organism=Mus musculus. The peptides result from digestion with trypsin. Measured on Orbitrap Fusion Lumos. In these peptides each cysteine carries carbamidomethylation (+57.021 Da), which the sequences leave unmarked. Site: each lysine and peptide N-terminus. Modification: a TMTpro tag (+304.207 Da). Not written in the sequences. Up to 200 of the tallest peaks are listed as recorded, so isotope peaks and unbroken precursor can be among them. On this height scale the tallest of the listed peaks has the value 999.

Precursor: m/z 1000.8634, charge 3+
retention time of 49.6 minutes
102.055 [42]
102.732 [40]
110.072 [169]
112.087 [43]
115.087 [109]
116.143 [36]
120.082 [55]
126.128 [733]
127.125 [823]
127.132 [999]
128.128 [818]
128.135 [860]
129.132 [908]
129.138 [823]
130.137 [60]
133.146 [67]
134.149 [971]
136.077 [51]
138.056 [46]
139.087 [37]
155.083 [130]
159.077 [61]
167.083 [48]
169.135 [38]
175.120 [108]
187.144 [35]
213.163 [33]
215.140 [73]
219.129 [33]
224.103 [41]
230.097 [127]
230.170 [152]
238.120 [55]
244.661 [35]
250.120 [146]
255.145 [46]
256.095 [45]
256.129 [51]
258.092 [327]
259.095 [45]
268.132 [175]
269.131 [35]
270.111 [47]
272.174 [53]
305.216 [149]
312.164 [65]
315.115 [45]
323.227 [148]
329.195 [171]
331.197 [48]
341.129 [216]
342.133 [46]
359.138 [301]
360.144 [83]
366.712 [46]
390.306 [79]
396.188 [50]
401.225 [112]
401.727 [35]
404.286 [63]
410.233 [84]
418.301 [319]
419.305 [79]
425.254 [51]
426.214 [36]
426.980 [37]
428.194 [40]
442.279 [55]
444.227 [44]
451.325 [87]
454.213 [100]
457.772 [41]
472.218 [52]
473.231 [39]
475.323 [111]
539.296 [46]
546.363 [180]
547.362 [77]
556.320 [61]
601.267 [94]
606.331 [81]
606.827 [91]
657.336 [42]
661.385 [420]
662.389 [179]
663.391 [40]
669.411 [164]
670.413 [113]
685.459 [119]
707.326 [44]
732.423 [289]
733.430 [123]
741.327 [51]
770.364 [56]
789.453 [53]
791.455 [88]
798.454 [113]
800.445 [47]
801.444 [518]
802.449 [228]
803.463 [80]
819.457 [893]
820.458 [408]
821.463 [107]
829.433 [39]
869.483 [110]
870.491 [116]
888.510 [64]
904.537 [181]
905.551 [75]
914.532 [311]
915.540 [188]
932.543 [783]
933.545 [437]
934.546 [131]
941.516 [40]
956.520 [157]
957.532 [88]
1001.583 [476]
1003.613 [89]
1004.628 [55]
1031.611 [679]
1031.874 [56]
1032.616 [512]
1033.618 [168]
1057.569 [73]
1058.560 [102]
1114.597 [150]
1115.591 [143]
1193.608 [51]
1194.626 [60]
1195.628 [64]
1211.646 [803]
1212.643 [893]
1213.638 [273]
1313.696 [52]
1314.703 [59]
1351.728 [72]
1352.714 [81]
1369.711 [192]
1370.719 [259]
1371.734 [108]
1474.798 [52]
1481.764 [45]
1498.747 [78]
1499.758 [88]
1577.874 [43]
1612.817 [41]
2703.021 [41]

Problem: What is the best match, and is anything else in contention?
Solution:
- LQDASLVPCTLEGTPGTSAELNLGPR, probability 99%

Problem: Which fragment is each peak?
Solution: 175.12 is y1+, 272.17 is y2+, 329.20 is y3+, 442.28 is y4+, 556.32 is y5+, 669.41 is y6+, 798.45 is y7+, 869.48 is y8+, 956.52 is y9+, 1057.57 is y10+, 1114.60 is y11+, 1211.65 is y12+, 606.33 is y12++, 1369.71 is y14+, 1498.75 is y15+, 418.30 is b1+, 546.36 is b2+, 661.39 is b3+, 732.42 is b4+, 819.46 is b5+, 932.54 is b6+, 1031.61 is b7+, 255.15 is y2-NH3+, 312.16 is y3-NH3+, 425.25 is y4-NH3+, 539.30 is y5-NH3+, 1194.63 is y12-NH3+, 801.44 is b5-H2O+, 914.53 is b6-H2O+, 390.31 is a1+, 1003.61 is a7+, 155.08 is internal PG, 159.08 is internal AS, 187.14 is internal TL-CO, 215.14 is internal TL, 230.10 is internal PC-CO, 238.12 is internal GTP-H2O, 256.13 is internal GTP, 258.09 is internal PC, 341.13 is internal PCT-H2O, 359.14 is internal PCT, 601.27 is internal PCTLE, 102.06 is imm(E), 112.09 is imm(R-NH3), 305.22 is tag ion, 126.13 is tag reporter, 127.13 is tag reporter, 127.13 is tag reporter, 128.13 is tag reporter, 128.14 is tag reporter, 129.13 is tag reporter, 129.14 is tag reporter, 130.14 is tag reporter, 133.15 is tag reporter, 134.15 is tag reporter, 259.10 is internal PC iso1, 342.13 is internal PCT-H2O iso1, 360.14 is internal PCT iso1, 419.31 is b1+ iso1, 547.36 is b2+ iso1, 606.83 is y12++ iso1, 662.39 is b3+ iso1, 663.39 is b3+ iso2, 670.41 is y6+ iso1, 733.43 is b4+ iso1, 802.45 is b5-H2O+ iso1, 820.46 is b5+ iso1, 821.46 is b5+ iso2, 870.49 is y8+ iso1, 915.54 is b6-H2O+ iso1, 933.55 is b6+ iso1, 934.55 is b6+ iso2, 1032.62 is b7+ iso1, 1033.62 is b7+ iso2, 1195.63 is y12-NH3+ iso1, 1212.64 is y12+ iso1, 1213.64 is y12+ iso2, 1370.72 is y14+ iso1, 1499.76 is y15+ iso1

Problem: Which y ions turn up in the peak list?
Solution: y1, y2, y3, y4, y5, y6, y7, y8, y9, y10, y11, y12, y14 and y15.

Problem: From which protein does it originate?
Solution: RELT-like protein 2 (Rell2, Q8BRJ3), residues 242 to 267.

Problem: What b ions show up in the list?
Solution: b1, b2, b3, b4, b5, b6 and b7.